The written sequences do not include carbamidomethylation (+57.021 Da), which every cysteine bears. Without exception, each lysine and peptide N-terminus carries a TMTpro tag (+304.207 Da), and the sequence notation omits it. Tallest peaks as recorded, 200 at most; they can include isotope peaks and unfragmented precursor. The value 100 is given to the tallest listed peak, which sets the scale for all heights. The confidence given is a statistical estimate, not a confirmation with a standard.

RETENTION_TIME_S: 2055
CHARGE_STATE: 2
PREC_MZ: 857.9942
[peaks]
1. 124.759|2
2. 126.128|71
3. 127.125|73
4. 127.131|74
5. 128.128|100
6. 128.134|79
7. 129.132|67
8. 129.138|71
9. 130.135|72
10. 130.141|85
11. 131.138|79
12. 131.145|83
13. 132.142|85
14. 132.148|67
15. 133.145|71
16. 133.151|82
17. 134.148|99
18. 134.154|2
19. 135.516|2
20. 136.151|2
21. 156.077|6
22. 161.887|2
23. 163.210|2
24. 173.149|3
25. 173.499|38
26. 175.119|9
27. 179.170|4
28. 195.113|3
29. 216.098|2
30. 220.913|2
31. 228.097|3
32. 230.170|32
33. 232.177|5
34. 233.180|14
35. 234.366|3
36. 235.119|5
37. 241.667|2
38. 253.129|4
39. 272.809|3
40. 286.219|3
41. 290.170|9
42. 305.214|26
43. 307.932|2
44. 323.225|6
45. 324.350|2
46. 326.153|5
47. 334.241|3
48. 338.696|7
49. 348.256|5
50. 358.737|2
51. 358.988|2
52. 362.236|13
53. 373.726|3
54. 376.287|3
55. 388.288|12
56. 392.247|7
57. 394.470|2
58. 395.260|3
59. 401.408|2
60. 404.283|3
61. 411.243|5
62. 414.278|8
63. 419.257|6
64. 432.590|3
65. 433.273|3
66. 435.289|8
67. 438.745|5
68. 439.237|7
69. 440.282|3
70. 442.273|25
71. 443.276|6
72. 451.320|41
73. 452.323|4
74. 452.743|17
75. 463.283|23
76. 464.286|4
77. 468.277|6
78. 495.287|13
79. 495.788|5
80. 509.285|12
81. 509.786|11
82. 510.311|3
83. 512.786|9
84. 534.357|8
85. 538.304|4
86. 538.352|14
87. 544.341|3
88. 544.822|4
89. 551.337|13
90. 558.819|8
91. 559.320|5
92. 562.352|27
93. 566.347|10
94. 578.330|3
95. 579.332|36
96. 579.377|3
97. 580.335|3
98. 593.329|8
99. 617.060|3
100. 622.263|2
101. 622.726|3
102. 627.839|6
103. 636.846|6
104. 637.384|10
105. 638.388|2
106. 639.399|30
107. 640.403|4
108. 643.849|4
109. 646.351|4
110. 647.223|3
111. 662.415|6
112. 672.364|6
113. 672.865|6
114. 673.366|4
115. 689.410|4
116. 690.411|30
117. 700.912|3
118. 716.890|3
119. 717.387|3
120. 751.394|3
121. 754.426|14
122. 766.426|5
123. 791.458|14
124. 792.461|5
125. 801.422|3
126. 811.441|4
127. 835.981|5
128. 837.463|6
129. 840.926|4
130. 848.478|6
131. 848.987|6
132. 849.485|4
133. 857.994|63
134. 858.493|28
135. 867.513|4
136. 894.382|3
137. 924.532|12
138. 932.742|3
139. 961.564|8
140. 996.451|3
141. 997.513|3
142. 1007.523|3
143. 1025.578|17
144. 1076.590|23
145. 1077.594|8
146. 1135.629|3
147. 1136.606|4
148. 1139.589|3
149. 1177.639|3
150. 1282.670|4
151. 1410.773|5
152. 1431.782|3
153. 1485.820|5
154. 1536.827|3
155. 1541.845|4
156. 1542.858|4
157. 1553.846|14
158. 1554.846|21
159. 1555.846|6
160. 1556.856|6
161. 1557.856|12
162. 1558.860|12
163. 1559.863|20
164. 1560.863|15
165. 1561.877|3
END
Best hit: GTVQTGLDTSK
Estimated probability: 99%
Modifications: only the fixed ones | Calculated monoisotopic mass: 1713.9758 Da | Precursor error: -1.1 ppm | Share of listed intensity explained: 70% | Bond coverage: 10 of 10 | Observed mass: 1713.974 Da | Order not fixed by the main ion series: none
Fragment assignments: y1 = 451.320 | y2 = 538.352 | y3 = 639.399 | y4 = 754.426 | y5 = 867.513 | y6 = 924.532 | y7 = 1025.578 | b1 = 362.236 | b2 = 463.283 | b3 = 562.352 | b4 = 690.411 | b5 = 791.458 | b6 = 848.478 | b7 = 961.564 | b8 = 1076.590 | b9 = 1177.639 | y8-18 = 1135.629 | y8-17 = 1136.606 | b3-18 = 544.341 | a1 = 334.241 | a2 = 435.289 | a3 = 534.357 | a4 = 662.415 | precursor^2 = 857.994 | whole tag = 305.214 | tag reporter = 126.128 | tag reporter = 127.125 | tag reporter = 127.131 | tag reporter = 128.128 | tag reporter = 128.134 | tag reporter = 129.132 | tag reporter = 129.138 | tag reporter = 130.135 | tag reporter = 130.141 | tag reporter = 131.138 | tag reporter = 131.145 | tag reporter = 132.142 | tag reporter = 132.148 | tag reporter = 133.145 | tag reporter = 133.151 | tag reporter = 134.148 | tag reporter = 134.154 | y1+i = 452.323 | b2+i = 464.286 | y3+i = 640.403 | b5+i = 792.461 | b6+i = 849.485 | precursor^2+i = 858.493 | b8+i = 1077.594

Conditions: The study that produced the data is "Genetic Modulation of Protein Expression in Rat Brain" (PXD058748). Sample: Rattus norvegicus. Conditions of this sample: material: whole brain. The digestion used trypsin. Fragment spectra were generated by HCD and measured on Orbitrap Fusion.